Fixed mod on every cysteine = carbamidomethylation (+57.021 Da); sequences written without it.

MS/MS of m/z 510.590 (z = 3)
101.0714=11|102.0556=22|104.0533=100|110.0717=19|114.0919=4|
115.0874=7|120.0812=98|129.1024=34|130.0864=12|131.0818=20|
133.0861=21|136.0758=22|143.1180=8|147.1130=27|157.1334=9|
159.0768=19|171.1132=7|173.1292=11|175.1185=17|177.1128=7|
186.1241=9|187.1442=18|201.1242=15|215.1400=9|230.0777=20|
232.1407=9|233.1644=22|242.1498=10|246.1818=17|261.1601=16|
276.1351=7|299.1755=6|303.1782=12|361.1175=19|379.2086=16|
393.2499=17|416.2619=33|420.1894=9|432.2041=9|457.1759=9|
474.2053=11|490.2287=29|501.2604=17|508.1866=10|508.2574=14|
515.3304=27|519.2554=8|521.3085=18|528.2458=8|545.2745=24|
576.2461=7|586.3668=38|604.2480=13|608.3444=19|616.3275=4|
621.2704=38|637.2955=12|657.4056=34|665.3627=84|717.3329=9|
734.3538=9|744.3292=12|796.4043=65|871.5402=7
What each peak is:
- 104.0533: Imm-M
- 120.0812: Imm-F
- 129.1024: y1-18
- 130.0864: y1-17
- 147.1130: y1
- 230.0777: internal-DN
- 233.1644: a2
- 246.1818: y2
- 261.1601: b2
- 276.1351: internal-GAF
- 361.1175: internal-DNM
- 393.2499: y3
- 474.2053: internal-IDNM
- 490.2287: b4
- 521.3085: y5
- 604.2480: b5-17
- 608.3444: y6
- 621.2704: b5
- 665.3627: y7
- 717.3329: b6-17
- 734.3538: b6
- 796.4043: y8
Best hit: FIDNMLMGSGAFVK
Probability: 0.99
Mods: none; Explained intensity: 54%; Bonds covered: 10 of 13; From protein: Endoribonuclease Dicer (DICER1, Q9UPY3); Position in protein: 1452-1465; Order not fixed by the main ion series: F1-I2, D3-N4, G10-A11

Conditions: The biological material was derived from Homo sapiens. Recorded for this sample: strain: HEK293T; medium: DMEM with 10% fetal calf serum and 2 mM glutamine; method: Q Exactive, HCD, label-free. The digest was prepared with trypsin. Precursors were fragmented using HCD.